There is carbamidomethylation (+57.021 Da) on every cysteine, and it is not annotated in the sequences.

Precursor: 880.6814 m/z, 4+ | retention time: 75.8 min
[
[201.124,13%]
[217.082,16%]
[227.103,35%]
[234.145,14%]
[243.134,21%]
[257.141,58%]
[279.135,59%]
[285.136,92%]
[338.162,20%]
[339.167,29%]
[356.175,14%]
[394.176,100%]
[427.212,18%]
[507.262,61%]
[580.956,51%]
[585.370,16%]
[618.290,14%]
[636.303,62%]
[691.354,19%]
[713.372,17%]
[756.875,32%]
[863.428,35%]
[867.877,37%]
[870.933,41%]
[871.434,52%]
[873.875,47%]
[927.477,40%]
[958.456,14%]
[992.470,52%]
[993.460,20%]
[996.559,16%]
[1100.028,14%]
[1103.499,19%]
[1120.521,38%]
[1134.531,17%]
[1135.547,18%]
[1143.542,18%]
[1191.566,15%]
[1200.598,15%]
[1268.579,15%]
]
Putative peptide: HFAATGKPLFSSHMIDLSEESLQENIEICSK via the M+1 peak (confidence 90%)
Modifications: only the fixed ones | Monoisotopic mass: 3517.6858 Da | Explained intensity: 75% | Neutral mass: 3518.696 Da (M+1 peak) | Order not fixed by the main ion series: H1-F2, T5-K7, P8-H13, I15-D16, S18-E20, N25-I26, S30-K31
Peaks accounted for: [(201.124, "int. LS"), (217.082, "int. SE"), (234.145, "y2"), (243.134, "int. IE"), (257.141, "a2"), (285.136, "b2"), (338.162, "b3-H2O"), (356.175, "b3"), (394.176, "y3"), (427.212, "b4"), (507.262, "y4"), (580.956, "b16+++"), (618.290, "y5-H2O"), (636.303, "y5"), (691.354, "b13++"), (713.372, "b7"), (756.875, "b14++"), (863.428, "y7"), (870.933, "b16++"), (871.434, "b16++ M+1"), (927.477, "b17++"), (992.470, "y8"), (1100.028, "b20++"), (1103.499, "y9-NH3"), (1120.521, "y9"), (1134.531, "b21-H2O++"), (1143.542, "b21++"), (1191.566, "b22-NH3++")]

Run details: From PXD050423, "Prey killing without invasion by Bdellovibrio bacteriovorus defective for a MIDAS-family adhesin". Urea denaturation, TCEP reduction, chloroacetamide alkylation, LysC and trypsin digestion, C18 stage-tip desalting; nanoLC (C18, 120 min gradient) on Q Exactive, DDA, HCD. Sample details: organism: Escherichia coli prey with Bdellovibrio bacteriovorus predator; strain: B. bacteriovorus HD100 Δbd0875 on E. coli S17-1; material: empty bdelloplasts enriched by Percoll gradient; genotype: predator deletion of bd0875 (MIDAS adhesin). Cleaved with trypsin. Recorded with HCD fragmentation (instrument: Q Exactive).